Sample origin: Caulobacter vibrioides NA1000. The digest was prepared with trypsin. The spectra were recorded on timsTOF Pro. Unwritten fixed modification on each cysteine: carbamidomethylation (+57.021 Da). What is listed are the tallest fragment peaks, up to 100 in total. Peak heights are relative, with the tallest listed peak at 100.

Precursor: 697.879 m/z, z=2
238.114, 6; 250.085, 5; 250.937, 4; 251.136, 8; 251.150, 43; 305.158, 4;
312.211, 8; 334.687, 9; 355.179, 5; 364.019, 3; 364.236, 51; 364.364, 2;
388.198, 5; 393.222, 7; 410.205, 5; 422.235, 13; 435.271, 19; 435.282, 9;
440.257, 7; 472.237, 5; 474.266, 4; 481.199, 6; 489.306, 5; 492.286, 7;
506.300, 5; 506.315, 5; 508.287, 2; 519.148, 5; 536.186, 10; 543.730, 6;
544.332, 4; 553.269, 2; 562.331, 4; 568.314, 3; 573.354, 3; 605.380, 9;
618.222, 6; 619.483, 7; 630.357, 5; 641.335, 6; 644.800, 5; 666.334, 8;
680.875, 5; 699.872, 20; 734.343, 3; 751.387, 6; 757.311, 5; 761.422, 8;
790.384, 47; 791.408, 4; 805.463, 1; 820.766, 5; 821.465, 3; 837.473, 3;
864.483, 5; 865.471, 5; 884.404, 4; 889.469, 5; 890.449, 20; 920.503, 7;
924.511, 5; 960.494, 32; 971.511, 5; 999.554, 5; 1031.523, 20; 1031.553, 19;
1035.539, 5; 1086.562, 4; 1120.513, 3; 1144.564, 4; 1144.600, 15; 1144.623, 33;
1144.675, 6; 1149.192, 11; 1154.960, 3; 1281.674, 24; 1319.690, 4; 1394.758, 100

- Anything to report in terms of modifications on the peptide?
  No modification to report.

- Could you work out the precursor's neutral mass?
  The calculation (m/z − 1.00728) × 2 returns 1393.743 Da.

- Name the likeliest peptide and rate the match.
  LHIAAVCVGVAER
Estimated probability: 99%
Runners-up: -

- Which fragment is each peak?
  251.15 -> b2, 364.24 -> b3, 393.22 -> internal HIAA, 435.27 -> b4, 472.24 -> y9-NH3++, 474.27 -> y4, 506.32 -> b5, 605.38 -> b6, 630.36 -> y6, 641.34 -> y12++, 790.38 -> y7, 864.48 -> b8, 889.47 -> y8, 960.49 -> y9, 1031.52 -> y10, 1144.62 -> y11, 1281.67 -> y12, 1394.76 -> prec